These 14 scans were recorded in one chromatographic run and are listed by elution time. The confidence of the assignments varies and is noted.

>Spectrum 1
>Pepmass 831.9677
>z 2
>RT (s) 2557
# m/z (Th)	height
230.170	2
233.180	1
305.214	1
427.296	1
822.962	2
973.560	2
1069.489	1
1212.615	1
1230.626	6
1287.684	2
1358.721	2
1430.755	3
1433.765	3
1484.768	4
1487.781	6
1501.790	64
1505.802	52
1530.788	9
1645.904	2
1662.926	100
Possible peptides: {"[TMTpro]-AGQENISVSK[TMTpro] and a sodium ion in place of a proton (+21.982 Da), position not fixed by the fragments": "40%", "another sequence or form": "60%"}
Peak assignments: 305.214: whole tag, 822.962: p-H2O 2+, 1212.615: b9, 1287.684: y9, 1662.926: p

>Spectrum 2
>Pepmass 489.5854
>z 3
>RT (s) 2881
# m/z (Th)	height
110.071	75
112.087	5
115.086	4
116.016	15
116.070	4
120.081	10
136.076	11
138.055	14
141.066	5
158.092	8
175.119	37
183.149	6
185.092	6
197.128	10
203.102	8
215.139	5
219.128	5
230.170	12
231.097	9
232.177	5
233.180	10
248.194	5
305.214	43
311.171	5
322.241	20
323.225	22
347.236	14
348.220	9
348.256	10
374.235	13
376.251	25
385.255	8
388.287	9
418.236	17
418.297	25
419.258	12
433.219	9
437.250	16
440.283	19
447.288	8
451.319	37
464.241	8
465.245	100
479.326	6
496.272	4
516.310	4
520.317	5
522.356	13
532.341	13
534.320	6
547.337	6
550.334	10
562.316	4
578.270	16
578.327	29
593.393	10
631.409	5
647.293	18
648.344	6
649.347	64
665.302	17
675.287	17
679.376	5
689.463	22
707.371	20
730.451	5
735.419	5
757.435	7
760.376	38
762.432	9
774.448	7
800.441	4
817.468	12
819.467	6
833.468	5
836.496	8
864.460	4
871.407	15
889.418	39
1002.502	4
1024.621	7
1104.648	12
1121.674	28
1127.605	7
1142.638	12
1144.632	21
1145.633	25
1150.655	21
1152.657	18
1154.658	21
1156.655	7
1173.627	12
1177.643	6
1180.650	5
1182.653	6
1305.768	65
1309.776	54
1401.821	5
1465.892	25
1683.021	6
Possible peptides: {"[TMTpro]-C[Carbamidomethyl]IELS[Dehydrated]C[Carbamidomethyl]GSVR": "80%", "another sequence or form": "20%"}
Peak assignments: 112.087: R-NH3 immonium, 158.092: y1-NH3, 175.119: y1, 305.214: whole tag, 418.236: y4, 437.250: a1, 465.245: b1, 550.334: a2, 578.270: y5, 578.327: b2, 647.293: y6, 679.376: a3, 707.371: b3, 760.376: y7, 871.407: y8-H2O, 889.418: y8, 1002.502: y9

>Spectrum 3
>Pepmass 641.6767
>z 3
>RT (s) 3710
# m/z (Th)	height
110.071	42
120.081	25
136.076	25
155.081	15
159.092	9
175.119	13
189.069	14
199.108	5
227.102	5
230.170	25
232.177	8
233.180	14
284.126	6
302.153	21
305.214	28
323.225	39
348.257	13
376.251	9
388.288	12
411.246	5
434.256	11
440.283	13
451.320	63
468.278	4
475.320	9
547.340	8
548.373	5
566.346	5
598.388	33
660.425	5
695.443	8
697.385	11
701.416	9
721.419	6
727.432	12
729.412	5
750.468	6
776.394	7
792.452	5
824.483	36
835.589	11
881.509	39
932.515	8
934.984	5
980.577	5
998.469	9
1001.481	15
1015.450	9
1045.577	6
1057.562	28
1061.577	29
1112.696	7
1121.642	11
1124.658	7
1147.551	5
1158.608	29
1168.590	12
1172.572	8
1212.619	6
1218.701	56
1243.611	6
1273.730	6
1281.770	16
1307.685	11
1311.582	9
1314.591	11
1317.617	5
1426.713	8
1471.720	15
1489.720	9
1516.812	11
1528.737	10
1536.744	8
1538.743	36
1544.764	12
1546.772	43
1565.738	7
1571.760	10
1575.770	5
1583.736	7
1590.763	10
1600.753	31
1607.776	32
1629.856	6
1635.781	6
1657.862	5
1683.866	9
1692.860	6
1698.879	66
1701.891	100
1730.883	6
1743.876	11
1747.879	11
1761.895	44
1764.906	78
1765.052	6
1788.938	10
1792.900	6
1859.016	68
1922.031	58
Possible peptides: {"[TMTpro]-AM[Oxidation]LEPENTPFK[TMTpro] plus a sodium ion in place of a proton (+21.982 Da), site not determined": "40%", "another sequence or form": "60%"}
Peak assignments: 120.081: F immonium, 305.214: whole tag, 348.257: a1, 376.251: b1, 451.320: y1, 598.388: y2, 695.443: y3, 701.416: b4-CH4SO, 1158.608: y7

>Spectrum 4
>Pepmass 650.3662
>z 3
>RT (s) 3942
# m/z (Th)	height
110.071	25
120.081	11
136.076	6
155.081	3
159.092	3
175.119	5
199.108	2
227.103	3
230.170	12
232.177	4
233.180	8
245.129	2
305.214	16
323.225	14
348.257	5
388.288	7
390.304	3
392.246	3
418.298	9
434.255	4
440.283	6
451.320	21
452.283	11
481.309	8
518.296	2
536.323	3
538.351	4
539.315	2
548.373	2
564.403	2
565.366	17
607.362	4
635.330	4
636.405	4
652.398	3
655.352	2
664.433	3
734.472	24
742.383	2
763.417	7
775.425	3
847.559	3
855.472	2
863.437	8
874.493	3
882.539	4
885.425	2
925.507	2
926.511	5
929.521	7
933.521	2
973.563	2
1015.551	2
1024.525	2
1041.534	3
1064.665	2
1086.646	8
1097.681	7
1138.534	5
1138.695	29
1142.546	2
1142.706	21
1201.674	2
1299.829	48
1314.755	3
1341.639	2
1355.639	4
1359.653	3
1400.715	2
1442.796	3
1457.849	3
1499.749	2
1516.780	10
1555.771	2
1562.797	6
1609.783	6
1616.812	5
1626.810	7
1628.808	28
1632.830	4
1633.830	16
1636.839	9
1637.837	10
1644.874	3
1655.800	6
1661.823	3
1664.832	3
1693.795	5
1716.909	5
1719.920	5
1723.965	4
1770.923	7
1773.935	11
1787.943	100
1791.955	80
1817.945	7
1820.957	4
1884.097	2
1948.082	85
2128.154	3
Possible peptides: no peptide assigned

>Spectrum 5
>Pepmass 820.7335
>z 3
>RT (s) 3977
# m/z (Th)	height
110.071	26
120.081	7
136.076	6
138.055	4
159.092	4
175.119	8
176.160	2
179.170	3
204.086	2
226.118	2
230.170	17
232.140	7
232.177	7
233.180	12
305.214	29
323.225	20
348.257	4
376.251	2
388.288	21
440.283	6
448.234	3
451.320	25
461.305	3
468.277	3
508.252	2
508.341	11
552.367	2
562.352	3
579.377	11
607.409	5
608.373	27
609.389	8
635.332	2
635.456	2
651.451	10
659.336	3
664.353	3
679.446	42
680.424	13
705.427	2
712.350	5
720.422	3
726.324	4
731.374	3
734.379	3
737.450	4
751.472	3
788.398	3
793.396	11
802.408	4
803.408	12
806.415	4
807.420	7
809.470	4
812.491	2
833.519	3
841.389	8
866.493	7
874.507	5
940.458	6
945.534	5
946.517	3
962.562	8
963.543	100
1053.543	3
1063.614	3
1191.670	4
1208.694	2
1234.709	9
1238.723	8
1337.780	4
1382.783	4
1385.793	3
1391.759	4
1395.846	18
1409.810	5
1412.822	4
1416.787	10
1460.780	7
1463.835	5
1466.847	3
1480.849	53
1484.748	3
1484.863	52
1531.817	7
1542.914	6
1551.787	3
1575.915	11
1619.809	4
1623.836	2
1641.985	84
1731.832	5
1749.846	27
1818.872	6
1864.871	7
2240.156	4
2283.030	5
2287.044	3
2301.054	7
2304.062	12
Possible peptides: {"[TMTpro]-YEN[Deamidated]EVLQLEEDERFEGR": "85%", "another sequence or form": "15%"}
Error: +0.4 ppm
Peak assignments: 120.081: F immonium, 136.076: Y immonium, 175.119: y1, 232.140: y2, 305.214: whole tag, 440.283: a1, 468.277: b1, 508.252: y4, 664.353: y5, 712.350: b3, 793.396: y6, 841.389: b4, 940.458: b5, 1053.543: b6, 1619.809: y13, 1731.832: y14-NH3

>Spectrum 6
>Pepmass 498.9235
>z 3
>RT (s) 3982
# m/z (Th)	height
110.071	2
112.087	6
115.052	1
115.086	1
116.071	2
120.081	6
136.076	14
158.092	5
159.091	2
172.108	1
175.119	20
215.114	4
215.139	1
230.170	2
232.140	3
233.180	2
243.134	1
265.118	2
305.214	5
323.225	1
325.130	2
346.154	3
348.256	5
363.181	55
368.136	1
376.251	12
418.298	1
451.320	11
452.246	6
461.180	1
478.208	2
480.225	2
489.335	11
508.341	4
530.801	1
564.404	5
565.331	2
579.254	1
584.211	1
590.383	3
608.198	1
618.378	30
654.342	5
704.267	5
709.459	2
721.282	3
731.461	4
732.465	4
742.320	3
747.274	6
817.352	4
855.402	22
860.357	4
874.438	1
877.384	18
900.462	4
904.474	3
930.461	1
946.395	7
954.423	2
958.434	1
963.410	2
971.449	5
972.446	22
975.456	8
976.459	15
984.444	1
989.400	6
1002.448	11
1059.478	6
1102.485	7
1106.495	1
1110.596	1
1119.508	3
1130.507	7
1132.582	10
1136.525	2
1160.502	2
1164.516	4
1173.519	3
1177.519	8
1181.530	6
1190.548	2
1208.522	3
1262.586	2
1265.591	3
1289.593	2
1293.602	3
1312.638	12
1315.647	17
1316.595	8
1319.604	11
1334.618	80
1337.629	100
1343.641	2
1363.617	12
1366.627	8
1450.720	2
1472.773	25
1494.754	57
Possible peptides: {"[TMTpro]-AIEIYTDMGR plus a sodium ion in place of a proton (+21.982 Da), site not determined": "90%"}
Peak assignments: 112.087: R-NH3 immonium, 136.076: Y immonium, 158.092: y1-NH3, 175.119: y1, 215.114: y2-NH3, 232.140: y2, 305.214: whole tag, 346.154: y3-NH3, 348.256: a1, 363.181: y3, 376.251: b1, 461.180: y4-NH3, 478.208: y4, 489.335: b2, 579.254: y5, 742.320: y6, 855.402: y7, 989.400: y8-NH3, 1102.485: y9-NH3, 1119.508: y9, 1132.582: b7, 1494.754: p

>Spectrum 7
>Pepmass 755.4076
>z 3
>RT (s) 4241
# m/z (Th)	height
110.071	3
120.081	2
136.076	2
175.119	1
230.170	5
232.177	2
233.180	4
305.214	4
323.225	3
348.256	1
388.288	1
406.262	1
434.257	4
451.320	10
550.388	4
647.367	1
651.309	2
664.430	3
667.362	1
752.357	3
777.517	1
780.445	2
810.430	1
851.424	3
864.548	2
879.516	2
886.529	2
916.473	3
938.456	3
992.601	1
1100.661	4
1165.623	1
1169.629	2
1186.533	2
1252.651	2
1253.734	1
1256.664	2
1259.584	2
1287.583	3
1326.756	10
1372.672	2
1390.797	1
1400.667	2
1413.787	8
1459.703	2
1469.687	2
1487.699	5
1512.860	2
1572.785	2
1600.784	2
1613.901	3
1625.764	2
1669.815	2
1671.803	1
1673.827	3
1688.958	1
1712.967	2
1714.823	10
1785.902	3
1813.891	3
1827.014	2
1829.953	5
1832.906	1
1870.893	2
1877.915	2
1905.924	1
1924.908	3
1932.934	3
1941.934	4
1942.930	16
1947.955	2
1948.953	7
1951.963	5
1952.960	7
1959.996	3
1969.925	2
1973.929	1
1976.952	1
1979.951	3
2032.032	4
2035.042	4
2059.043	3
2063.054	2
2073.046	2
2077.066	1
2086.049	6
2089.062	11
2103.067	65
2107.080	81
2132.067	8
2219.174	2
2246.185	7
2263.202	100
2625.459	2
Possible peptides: {"[TMTpro]-EGC[Carbamidomethyl]TVSPETISLNVK[TMTpro] plus a sodium ion in place of a proton (+21.982 Da), site not determined": "90%"}
Peak assignments: 305.214: whole tag, 406.262: a1, 434.257: b1, 451.320: y1, 550.388: y2, 651.309: b3, 664.430: y3, 752.357: b4, 777.517: y4, 851.424: b5, 864.548: y5, 938.456: b6, 1186.533: b8, 1259.584: a9, 1287.583: b9, 1326.756: y9, 1372.672: a10, 1400.667: b10, 1413.787: y10, 1459.703: a11, 1469.687: b11-H2O, 1487.699: b11, 1512.860: y11, 1572.785: a12, 1600.784: b12, 1613.901: y12, 1714.823: b13, 1785.902: a14, 1813.891: b14

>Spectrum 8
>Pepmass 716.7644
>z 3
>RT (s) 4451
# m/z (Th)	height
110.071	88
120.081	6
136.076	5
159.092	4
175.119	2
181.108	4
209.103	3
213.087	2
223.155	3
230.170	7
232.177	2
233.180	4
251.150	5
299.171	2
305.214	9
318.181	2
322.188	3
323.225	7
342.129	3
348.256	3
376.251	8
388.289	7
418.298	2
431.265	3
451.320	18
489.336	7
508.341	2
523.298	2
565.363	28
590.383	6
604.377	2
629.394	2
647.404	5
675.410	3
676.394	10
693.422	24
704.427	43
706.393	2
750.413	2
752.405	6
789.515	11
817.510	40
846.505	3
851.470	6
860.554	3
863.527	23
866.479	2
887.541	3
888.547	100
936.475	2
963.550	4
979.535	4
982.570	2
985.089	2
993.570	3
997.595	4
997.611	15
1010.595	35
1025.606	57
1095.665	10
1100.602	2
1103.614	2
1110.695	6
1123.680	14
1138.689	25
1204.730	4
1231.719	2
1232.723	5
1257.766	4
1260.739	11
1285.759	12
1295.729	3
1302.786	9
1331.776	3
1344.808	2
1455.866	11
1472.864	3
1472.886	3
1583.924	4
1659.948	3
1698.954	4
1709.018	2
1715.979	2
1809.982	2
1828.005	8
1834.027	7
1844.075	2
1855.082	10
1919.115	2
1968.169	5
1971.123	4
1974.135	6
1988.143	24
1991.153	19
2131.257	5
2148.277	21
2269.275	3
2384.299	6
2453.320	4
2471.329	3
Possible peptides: {"[TMTpro]-ALTGGIAHLFK[Acetyl]QNK[TMTpro]": "90%"}
Error: +0.1 ppm
Peak assignments: 110.071: H immonium, 120.081: F immonium, 181.108: int. AH-CO, 209.103: int. AH, 223.155: int. HL-CO, 251.150: int. HL, 299.171: int. K[Acetyl]Q, 305.214: whole tag, 318.181: int. FK[Acetyl], 322.188: int. IAH, 348.256: a1, 376.251: b1, 431.265: int. LFK[Acetyl], 451.320: y1, 489.336: b2, 565.363: y2, 590.383: b3, 629.394: b4-H2O, 647.404: b4, 675.410: y3-H2O, 676.394: y3-NH3, 693.422: y3, 704.427: b5, 789.515: a6, 817.510: b6, 846.505: y4-NH3, 860.554: a7, 863.527: y4, 888.547: b7, 993.570: y5-NH3, 997.611: a8, 1010.595: y5, 1025.606: b8, 1110.695: a9, 1123.680: y6, 1138.689: b9, 1257.766: a10, 1260.739: y7, 1285.759: b10, 1331.776: y8, 1455.866: b11, 1583.924: b12, 1659.948: y12, 2148.277: p

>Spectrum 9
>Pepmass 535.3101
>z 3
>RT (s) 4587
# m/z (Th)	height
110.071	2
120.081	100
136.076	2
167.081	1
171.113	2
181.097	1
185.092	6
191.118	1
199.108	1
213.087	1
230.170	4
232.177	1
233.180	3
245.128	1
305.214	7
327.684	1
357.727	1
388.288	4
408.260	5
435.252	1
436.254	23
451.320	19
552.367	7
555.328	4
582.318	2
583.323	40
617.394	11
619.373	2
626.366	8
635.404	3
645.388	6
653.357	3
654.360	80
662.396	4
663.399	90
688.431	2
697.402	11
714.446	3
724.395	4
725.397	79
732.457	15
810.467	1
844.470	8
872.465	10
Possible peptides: {"[TMTpro]-MFAAFPT[Dehydrated]TK[TMTpro]": "90%"}
Error: -0.3 ppm
Peak assignments: 120.081: F immonium, 167.081: int. T[Dehydrated]T-H2O, 181.097: int. PT[Dehydrated], 185.092: int. T[Dehydrated]T, 245.128: int. FP, 305.214: whole tag, 357.727: y4-H2O 2+, 408.260: a1, 436.254: b1, 451.320: y1, 552.367: y2, 555.328: a2, 583.323: b2, 617.394: y3-H2O, 626.366: a3, 635.404: y3, 654.360: b3, 697.402: a4, 714.446: y4-H2O, 725.397: b4, 732.457: y4, 844.470: a5, 872.465: b5

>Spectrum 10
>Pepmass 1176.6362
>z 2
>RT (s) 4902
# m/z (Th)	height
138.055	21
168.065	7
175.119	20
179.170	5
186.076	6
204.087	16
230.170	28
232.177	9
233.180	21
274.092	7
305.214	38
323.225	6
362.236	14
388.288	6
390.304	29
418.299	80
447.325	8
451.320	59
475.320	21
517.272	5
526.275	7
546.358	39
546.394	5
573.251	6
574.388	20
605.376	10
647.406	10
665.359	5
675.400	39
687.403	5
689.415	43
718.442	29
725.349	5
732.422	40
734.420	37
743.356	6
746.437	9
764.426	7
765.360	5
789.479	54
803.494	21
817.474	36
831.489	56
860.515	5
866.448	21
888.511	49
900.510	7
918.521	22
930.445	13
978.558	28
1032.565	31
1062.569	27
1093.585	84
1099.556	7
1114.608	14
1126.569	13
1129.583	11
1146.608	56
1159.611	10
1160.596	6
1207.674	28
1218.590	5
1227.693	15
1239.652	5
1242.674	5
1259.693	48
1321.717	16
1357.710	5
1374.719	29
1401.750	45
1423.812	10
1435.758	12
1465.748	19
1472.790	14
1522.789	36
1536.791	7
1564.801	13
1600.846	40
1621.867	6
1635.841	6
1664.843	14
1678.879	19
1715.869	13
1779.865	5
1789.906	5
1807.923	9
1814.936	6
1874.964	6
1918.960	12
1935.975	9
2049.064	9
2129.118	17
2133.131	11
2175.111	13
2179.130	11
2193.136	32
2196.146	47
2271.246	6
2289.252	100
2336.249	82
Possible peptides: {"[TMTpro]-IQEGVFDINNEAN[Ammonia-loss]GIK[TMTpro]": "70%", "another sequence or form": "30%"}
Peak assignments: 305.214: whole tag, 390.304: a1, 418.299: b1, 451.320: y1, 546.358: b2, 546.394: y2-H2O, 647.406: a3, 675.400: b3, 718.442: y4, 732.422: b4, 789.479: y5, 803.494: a5, 831.489: b5, 900.510: y6-H2O, 918.521: y6, 978.558: b6, 1032.565: y7, 1093.585: b7, 1129.583: y8-NH3, 1146.608: y8, 1242.674: y9-NH3, 1259.693: y9, 1374.719: y10, 1789.906: y14-NH3

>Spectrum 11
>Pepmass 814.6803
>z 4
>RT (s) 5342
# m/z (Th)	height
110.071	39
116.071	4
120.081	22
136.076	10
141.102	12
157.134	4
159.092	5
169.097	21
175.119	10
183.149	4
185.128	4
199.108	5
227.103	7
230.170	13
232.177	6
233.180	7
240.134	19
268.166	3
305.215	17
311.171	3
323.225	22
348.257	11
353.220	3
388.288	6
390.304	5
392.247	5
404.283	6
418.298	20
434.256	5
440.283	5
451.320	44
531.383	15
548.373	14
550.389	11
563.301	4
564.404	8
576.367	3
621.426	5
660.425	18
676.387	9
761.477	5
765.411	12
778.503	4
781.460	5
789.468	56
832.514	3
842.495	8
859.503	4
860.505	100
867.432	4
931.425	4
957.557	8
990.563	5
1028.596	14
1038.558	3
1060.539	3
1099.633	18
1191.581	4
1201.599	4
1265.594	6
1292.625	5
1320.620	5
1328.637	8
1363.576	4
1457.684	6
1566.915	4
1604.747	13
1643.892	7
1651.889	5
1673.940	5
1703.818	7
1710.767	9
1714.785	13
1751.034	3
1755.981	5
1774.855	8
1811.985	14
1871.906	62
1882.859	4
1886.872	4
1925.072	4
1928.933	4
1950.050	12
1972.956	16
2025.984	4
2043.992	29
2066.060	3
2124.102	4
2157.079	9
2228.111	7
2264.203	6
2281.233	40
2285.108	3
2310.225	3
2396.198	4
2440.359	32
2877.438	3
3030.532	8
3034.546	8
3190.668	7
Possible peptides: {"[TMTpro]-IIEEAPAAIATPAVFEHMEQC[Carbamidomethyl]AVK[TMTpro] with a sodium ion in place of a proton (+21.982 Da); the site is not settled": "90%"}
Peak assignments: 110.071: H immonium, 120.081: F immonium, 141.102: int. AP-CO, 157.134: int. AI-CO, 169.097: int. AP, 185.128: int. AI, 199.108: int. TP, 240.134: int. APA, 268.166: int. PAV, 305.215: whole tag, 311.171: int. APAA, 353.220: int. PAAI, 390.304: a1, 418.298: b1, 451.320: y1, 531.383: b2, 550.389: y2, 621.426: y3, 660.425: b3, 761.477: a4, 781.460: y4, 789.468: b4, 832.514: a5, 842.495: b5-H2O, 860.505: b5, 957.557: b6, 1028.596: b7, 1060.539: y6, 1099.633: b8, 1191.581: y7, 1328.637: y8, 1457.684: y9, 1604.747: y10, 1703.818: y11, 1774.855: y12, 1871.906: y13, 1972.956: y14, 2025.984: y15-H2O, 2043.992: y15, 2157.079: y16, 2228.111: y17, 2396.198: y19

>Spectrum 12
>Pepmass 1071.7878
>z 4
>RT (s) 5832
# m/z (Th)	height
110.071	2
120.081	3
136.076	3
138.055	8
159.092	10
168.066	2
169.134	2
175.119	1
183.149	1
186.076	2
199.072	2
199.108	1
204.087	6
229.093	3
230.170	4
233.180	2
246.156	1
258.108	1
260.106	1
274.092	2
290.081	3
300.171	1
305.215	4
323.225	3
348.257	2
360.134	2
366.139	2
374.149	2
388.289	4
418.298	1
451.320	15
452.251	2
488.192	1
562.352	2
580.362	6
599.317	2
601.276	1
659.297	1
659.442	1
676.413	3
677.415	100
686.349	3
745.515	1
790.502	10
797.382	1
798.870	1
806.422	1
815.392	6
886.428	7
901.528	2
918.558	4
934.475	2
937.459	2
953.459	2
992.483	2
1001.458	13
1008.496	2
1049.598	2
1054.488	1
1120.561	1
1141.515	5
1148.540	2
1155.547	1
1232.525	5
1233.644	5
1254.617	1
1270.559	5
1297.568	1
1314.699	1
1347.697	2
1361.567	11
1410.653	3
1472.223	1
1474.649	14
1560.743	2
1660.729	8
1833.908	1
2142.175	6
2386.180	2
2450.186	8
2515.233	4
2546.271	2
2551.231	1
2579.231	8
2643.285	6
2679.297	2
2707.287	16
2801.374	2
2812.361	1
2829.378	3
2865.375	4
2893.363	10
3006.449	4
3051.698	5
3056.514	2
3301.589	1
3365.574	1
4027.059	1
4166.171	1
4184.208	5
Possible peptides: {"[TMTpro]-M[Oxidation]FSEADAC[Carbamidomethyl]ELWIDEK[TMTpro]EQWLNNMQIPEK[TMTpro] at M+1": "98%"}
Peak assignments: 120.081: F immonium, 159.092: W immonium, 229.093: int. NN, 258.108: int. EQ, 260.106: int. MQ, 290.081: int. C[Carbamidomethyl]E, 300.171: int. LW, 305.215: whole tag, 360.134: int. NNM, 374.149: int. NMQ, 451.320: y1, 452.251: b1, 488.192: int. NNMQ, 562.352: y2-H2O, 580.362: y2, 599.317: b2, 677.415: y3, 686.349: b3, 790.502: y4, 797.382: b4-H2O, 806.422: int. DEK[TMTpro]E, 815.392: b4, 886.428: b5, 901.528: y5-NH3, 918.558: y5, 937.459: b6-CH4SO, 1001.458: b6, 1008.496: b7-CH4SO, 1049.598: y6, 1054.488: b7-H2O, 1232.525: b8, 1297.568: b9-CH4SO, 1361.567: b9, 1410.653: b10-CH4SO, 1474.649: b10, 1560.743: b20 2+, 1660.729: b11, 1833.908: y25-H2O 2+, 2386.180: b15-CH4SO, 2450.186: b15, 2515.233: b16-CH4SO, 2551.231: a16, 2579.231: b16, 2643.285: b17-CH4SO, 2679.297: a17, 2707.287: b17, 2829.378: b18-CH4SO, 2865.375: a18, 2893.363: b18, 3006.449: b19, 3301.589: b22-CH4SO, 3365.574: b22

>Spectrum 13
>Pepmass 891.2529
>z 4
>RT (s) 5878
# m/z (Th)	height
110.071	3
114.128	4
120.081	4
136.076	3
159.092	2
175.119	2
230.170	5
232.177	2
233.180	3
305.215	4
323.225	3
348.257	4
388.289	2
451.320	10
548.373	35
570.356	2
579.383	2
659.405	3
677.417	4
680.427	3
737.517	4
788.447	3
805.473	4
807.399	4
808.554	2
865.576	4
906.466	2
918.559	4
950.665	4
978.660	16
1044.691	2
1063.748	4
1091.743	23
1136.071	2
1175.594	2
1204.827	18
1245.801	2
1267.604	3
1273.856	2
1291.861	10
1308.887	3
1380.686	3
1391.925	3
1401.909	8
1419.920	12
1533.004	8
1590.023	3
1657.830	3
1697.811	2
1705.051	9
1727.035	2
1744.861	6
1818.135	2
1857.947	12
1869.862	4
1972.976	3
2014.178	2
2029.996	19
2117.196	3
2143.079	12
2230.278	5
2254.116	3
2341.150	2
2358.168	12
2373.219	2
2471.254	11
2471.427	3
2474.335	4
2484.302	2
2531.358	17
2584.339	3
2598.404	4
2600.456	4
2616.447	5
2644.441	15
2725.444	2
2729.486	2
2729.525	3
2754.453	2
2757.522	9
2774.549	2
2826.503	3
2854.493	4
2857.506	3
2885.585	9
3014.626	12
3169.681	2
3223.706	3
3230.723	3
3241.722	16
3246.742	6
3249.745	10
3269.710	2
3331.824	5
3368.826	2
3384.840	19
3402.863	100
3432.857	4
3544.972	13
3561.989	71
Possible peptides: unassigned

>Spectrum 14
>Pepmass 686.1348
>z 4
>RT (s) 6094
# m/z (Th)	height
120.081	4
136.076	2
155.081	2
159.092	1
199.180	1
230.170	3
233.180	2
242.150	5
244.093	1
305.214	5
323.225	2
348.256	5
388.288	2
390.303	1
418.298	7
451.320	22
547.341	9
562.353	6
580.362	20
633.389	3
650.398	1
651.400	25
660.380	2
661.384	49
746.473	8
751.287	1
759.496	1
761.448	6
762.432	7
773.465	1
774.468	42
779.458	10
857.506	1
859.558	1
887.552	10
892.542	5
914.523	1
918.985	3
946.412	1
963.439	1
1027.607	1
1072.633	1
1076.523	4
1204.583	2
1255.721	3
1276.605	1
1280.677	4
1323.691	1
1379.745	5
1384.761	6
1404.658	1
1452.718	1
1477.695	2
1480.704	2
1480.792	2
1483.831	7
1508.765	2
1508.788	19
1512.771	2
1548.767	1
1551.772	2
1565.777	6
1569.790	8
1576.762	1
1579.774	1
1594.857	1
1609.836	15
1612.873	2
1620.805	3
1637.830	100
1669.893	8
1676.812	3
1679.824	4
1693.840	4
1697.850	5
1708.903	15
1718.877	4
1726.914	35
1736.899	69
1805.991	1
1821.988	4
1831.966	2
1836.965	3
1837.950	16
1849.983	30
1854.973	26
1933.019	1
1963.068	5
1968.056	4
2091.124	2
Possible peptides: {"[TMTpro]-LENLLQGGEVEEVILQAEK[TMTpro] + a sodium ion in place of a proton (+21.982 Da) (site open)": "90%"}
Peak assignments: 242.150: int. LQ, 244.093: int. EN, 305.214: whole tag, 390.303: a1, 418.298: b1, 451.320: y1, 547.341: b2, 562.353: y2-H2O, 580.362: y2, 633.389: a3, 651.400: y3, 661.384: b3, 746.473: a4, 761.448: y4-H2O, 762.432: y4-NH3, 774.468: b4, 779.458: y4, 859.558: a5, 887.552: b5, 892.542: y5, 918.985: y14-H2O 2+, 1072.633: b7, 1280.677: b9, 1379.745: b10, 1480.792: a11, 1508.788: b11, 1594.857: y11-H2O, 1609.836: a12, 1612.873: y11, 1620.805: b12-NH3, 1637.830: b12, 1669.893: y12, 1708.903: y13-H2O, 1718.877: b13-H2O, 1726.914: y13, 1736.899: b13, 1821.988: a14, 1831.966: b14-H2O, 1836.965: y14-H2O, 1837.950: y14-NH3, 1849.983: b14, 1854.973: y14, 1963.068: b15, 1968.056: y15, 2091.124: b16

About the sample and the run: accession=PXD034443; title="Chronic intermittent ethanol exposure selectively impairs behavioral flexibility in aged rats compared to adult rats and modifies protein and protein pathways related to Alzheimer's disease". In terms of species, the sample is from Rattus norvegicus. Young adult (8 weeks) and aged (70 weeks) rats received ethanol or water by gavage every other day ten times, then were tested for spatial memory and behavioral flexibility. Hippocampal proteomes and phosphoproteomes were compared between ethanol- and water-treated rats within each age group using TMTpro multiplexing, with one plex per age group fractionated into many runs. Sample conditions: material: hippocampus; time: aged (70 weeks old at start); tmt mix: ethanol gavage and water gavage rats; fraction: 24. Digest: trypsin. The mass spectrometer used for acquisition was Q Exactive HF.